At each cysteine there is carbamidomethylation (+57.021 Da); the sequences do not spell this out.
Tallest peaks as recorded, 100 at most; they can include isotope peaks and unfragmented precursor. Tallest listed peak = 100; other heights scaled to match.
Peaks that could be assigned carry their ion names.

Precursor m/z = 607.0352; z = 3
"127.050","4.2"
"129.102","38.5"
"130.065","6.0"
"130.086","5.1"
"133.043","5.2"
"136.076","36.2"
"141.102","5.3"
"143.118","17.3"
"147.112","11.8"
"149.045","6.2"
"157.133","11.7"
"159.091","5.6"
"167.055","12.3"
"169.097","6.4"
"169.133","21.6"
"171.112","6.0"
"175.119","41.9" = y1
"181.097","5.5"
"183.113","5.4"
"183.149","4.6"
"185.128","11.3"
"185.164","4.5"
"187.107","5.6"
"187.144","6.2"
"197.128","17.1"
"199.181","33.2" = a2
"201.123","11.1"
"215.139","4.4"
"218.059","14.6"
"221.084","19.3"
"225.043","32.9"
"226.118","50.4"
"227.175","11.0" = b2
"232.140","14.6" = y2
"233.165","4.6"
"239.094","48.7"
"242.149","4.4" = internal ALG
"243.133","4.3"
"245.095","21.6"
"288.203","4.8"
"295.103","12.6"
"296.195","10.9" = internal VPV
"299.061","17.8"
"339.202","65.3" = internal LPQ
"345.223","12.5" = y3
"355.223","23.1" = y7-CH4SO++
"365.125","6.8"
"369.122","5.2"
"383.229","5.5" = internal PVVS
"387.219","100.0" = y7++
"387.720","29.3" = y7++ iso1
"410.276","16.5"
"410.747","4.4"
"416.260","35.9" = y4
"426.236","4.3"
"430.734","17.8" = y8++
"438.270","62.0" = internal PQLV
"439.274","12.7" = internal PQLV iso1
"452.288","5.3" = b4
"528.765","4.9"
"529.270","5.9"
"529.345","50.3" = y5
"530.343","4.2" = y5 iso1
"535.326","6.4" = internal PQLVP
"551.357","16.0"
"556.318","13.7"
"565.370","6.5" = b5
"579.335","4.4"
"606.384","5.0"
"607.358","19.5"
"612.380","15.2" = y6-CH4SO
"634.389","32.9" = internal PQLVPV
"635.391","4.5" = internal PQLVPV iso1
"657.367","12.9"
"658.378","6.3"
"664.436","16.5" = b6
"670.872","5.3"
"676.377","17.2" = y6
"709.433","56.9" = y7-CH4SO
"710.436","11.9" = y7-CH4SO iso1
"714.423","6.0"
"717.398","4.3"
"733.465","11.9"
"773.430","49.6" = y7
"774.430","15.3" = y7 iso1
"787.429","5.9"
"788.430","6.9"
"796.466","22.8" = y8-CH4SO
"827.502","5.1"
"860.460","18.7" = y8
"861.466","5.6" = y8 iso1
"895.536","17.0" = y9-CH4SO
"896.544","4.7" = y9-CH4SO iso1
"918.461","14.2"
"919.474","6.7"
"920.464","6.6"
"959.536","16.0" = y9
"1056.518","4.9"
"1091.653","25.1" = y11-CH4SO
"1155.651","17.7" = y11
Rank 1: LLPQLVPVVSPM(+15.99)IALGR (very high)
PTMs: oxidation on M12 | Monoisotopic mass: 1818.0801 Da | Precursor mass error: +2.0 ppm | Share of listed intensity explained: 56% | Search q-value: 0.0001 | Measured neutral mass: 1818.084 Da | Order not fixed by the main ion series: P3-Q4, P7-V8

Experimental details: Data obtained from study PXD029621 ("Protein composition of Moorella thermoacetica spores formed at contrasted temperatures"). The sample was taken from Moorella thermoacetica ATCC 39073. Conditions of this sample: strain: ATCC 39073; material: spores; treatment: sporulation at 55 °C; medium: meat liver agar; extract: total spore protein extract. Digested with trypsin. The measurements used Exactive Plus as the mass spectrometer and HCD for fragmentation.